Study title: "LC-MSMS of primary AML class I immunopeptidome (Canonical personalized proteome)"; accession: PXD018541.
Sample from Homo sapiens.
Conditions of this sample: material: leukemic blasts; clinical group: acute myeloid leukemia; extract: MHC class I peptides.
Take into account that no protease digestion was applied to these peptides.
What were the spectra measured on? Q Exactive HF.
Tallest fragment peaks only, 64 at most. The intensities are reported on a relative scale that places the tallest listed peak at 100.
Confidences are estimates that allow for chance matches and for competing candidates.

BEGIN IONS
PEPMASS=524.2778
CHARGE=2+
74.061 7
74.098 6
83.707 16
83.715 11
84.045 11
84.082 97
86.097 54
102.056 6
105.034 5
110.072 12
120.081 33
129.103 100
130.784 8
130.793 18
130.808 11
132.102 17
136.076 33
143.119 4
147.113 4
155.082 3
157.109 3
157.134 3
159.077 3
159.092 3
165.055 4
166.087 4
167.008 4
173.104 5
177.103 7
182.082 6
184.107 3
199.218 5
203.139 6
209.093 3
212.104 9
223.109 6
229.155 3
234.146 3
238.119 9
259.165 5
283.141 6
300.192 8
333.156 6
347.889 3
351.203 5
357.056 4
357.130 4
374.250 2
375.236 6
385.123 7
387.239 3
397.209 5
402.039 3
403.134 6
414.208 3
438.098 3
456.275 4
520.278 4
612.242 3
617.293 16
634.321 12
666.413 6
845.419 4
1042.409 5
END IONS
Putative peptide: KYLDNPNAL
Estimated confidence: 99%
Chemical formula: C47H74N12O15
Calculated mass: 1046.5397 Da
Share of listed intensity explained: 38%
Backbone bonds with an ion: 4 of 8
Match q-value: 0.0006
Protein match: KN motif and ankyrin repeat domain-containing protein 2 (KANK2, Q63ZY3)
Position in protein: 603-611
Species: Homo sapiens
Order taken from the database: K1-D4, P6-N7
Assignments: 84.082 is imm. K-NH3, 86.097 is imm. L/I, 132.102 is y(1)+, 136.076 is imm. Y, 203.139 is y(2)+, 283.141 is internal PNA, 387.239 is b(3)-H2O+, 397.209 is y(4)-NH3+, 414.208 is b(7)-H2O++, 520.278 is b(4)+, 617.293 is b(5)-NH3+, 634.321 is b(5)+, 845.419 is b(7)+